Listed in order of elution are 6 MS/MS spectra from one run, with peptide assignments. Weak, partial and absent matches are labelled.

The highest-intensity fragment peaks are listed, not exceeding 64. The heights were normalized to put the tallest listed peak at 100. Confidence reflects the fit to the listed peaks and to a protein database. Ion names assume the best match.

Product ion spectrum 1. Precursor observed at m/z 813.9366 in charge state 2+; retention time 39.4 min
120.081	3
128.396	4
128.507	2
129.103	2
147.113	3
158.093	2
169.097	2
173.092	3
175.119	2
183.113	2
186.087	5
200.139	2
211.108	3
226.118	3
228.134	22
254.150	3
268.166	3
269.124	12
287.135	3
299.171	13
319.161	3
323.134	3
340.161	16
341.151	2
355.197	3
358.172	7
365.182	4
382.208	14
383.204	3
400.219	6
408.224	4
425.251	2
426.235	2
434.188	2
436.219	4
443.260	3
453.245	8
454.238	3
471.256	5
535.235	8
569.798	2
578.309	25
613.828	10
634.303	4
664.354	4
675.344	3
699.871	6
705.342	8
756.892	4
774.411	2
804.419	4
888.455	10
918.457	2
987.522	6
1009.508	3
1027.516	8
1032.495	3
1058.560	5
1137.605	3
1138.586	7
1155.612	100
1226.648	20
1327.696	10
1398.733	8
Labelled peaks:
129.103	y1-H2O
147.113	y1
158.093	internal NA-CO
169.097	internal AP
173.092	internal AT
186.087	internal NA
200.139	a2
211.108	b2-NH3
228.134	b2
268.166	internal PAV
269.124	internal NAT-H2O
287.135	internal NAT
299.171	b3
358.172	internal NATA
382.208	b4-H2O
400.219	b4
436.219	y7-NH3 2+
443.260	a5
453.245	b5-H2O
471.256	b5
569.798	y10-NH3 2+
578.309	y10 2+
613.828	y11 2+
664.354	y12 2+
675.344	y5
699.871	y13 2+
756.892	y14 2+
774.411	y6
888.455	y7
987.522	y8
1058.560	y9
1137.605	y10-H2O
1138.586	y10-NH3
1155.612	y10
1226.648	y11
1327.696	y12
1398.733	y13
Possible peptides:
1. INATAPAVNVRENEK selected as M+1 (prob. 99%)

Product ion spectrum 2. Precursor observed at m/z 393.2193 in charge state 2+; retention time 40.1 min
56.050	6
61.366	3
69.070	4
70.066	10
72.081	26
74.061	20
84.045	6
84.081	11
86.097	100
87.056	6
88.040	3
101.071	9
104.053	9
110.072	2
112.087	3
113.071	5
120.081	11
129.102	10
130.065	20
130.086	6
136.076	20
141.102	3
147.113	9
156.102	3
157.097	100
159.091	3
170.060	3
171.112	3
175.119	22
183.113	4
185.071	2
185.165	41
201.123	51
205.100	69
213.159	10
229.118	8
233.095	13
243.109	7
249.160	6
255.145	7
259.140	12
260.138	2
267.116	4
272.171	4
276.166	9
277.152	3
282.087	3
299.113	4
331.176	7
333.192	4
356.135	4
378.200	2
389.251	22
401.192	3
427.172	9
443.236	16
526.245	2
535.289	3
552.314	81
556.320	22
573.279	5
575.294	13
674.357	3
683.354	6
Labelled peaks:
70.066	immonium P
86.097	immonium L/I
87.056	immonium N
88.040	a1
112.087	immonium R-NH3
175.119	y1
201.123	a2
229.118	b2
255.145	y2-NH3
272.171	y2
443.236	y4
556.320	y5
Possible peptides:
1. DILGNPR selected as M+1 (prob. 50%)

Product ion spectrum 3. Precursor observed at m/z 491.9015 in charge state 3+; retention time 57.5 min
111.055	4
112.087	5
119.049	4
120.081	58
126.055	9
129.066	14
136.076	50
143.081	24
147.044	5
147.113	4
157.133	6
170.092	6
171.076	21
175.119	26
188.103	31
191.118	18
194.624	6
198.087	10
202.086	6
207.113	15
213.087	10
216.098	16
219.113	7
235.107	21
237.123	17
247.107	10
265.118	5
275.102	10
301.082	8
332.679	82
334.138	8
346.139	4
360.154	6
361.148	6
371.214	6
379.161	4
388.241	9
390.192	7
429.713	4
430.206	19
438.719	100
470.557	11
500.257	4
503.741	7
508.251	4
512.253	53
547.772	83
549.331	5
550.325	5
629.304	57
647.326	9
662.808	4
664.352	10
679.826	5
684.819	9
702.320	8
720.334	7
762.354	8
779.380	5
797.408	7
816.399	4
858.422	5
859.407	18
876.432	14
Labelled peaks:
112.087	immonium R-NH3
120.081	immonium F
136.076	immonium Y
175.119	y1
188.103	a2
191.118	internal AF-CO
194.624	y3 2+
198.087	b2-H2O
207.113	internal YA-CO
213.087	internal PD
216.098	b2
219.113	internal AF
235.107	internal YA
237.123	internal TY-CO
247.107	internal TY-H2O
265.118	internal TY
332.679	y5 2+
334.138	internal FEG
360.154	internal FPD
361.148	b3-H2O
371.214	y3-NH3
379.161	b3
388.241	y3
390.192	y6 2+
429.713	y7-H2O 2+
430.206	y7-NH3 2+
438.719	y7 2+
500.257	y4-NH3
503.741	y8-NH3 2+
512.253	y8 2+
547.772	y9 2+
629.304	y10 2+
647.326	y5-NH3
664.352	y5
679.826	y11 2+
702.320	internal PDFEGR
762.354	y6-NH3
779.380	y6
858.422	y7-H2O
859.407	y7-NH3
876.432	y7
Possible peptides:
1. NTYAFPDFEGRR selected as M+1 (prob. 99%)

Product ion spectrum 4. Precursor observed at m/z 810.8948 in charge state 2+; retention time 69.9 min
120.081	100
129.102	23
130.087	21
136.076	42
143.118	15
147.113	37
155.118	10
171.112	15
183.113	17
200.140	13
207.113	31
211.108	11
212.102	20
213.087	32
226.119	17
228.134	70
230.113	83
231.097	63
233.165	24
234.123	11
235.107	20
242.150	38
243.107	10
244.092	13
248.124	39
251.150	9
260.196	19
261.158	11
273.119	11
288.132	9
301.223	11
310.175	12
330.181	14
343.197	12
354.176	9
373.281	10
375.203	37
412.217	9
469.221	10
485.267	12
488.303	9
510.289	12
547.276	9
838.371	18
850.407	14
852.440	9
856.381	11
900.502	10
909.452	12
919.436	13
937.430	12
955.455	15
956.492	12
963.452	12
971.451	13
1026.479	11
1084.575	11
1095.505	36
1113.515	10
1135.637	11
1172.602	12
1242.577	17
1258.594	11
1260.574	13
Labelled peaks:
120.081	immonium F
143.118	a2
171.112	b2
230.113	y2-H2O
231.097	y2-NH3
243.107	internal GQG
248.124	y2
273.119	internal SGQ
343.197	y3-H2O
838.371	b10-H2O
852.440	y8
856.381	b10
937.430	b11-H2O
955.455	b11
1026.479	b12
1095.505	b13-H2O
1113.515	b13
1242.577	b14-H2O
1260.574	b14
Possible peptides:
1. GLSGQGDGPSVASFIQT (prob. 99%)

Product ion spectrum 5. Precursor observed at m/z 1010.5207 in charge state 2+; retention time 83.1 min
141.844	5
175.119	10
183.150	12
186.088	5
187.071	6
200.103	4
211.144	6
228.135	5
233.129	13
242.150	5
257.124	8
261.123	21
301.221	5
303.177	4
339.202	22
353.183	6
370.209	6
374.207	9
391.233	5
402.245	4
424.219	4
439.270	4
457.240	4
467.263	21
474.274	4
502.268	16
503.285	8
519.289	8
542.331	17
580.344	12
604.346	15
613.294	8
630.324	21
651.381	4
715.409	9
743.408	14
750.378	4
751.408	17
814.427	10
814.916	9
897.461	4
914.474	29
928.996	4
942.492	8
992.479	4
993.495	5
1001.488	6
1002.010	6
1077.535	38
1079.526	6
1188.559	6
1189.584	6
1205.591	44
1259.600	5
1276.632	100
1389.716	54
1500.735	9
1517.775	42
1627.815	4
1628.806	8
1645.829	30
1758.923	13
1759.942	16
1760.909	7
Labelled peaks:
175.119	y1
183.150	internal PI-CO
200.103	internal AQ
211.144	internal PI
228.135	internal VQ
233.129	a2
242.150	internal IQ
257.124	internal QQ
261.123	b2
303.177	y2
339.202	internal PIQ
370.209	internal IQQ
374.207	b3
402.245	y3
467.263	internal PIQQ
474.274	a4
502.268	b4
580.344	internal PIQQI
604.346	y5
613.294	b5-NH3
630.324	b5
651.381	internal PIQQIA
715.409	a6
743.408	b6
750.378	y12-H2O 2+
751.408	y6
914.474	y7
1077.535	y8
1188.559	y9-NH3
1205.591	y9
1259.600	y10-NH3
1276.632	y10
1389.716	y11
1500.735	y12-NH3
1517.775	y12
1627.815	y13-H2O
1628.806	y13-NH3
1645.829	y13
1758.923	y14
Possible peptides:
1. YPIQQIAQYYFTTVQR selected as M+1 (prob. 99%)

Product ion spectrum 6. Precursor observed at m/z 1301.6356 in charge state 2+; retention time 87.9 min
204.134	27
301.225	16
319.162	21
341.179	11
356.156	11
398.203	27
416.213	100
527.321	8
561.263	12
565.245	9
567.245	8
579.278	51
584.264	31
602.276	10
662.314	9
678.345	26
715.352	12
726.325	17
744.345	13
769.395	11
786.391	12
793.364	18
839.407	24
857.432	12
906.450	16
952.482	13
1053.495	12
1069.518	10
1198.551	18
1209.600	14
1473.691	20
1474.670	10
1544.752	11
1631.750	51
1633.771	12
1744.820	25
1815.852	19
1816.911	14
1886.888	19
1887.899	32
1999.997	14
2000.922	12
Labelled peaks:
204.134	y2
319.162	y3
398.203	y4-H2O
416.213	y4
561.263	y5-H2O
579.278	y5
584.264	b6-H2O
602.276	b6
678.345	y6
715.352	b7
786.391	b8
793.364	y7
857.432	b9
906.450	y8
1069.518	y9
1198.551	y10
1473.691	y12
1544.752	y13
1631.750	y14
1744.820	y15
1815.852	y16
1886.888	y17
1887.899	y17 13C
1999.997	y18
Possible peptides:
1. LDQSGTIAAISAFQEYLDVYPDGK selected as M+1 (prob. 99%)

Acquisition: The origin of the sample is Segatella baroniae B14. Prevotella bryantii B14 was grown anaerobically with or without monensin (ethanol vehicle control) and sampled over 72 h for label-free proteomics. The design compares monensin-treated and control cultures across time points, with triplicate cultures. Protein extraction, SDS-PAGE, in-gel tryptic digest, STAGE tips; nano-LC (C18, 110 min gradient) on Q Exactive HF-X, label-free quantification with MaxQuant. Experimental condition: strain: B14; material: cells; medium: M2-B. The digesting enzyme was trypsin. The fragments were produced by HCD.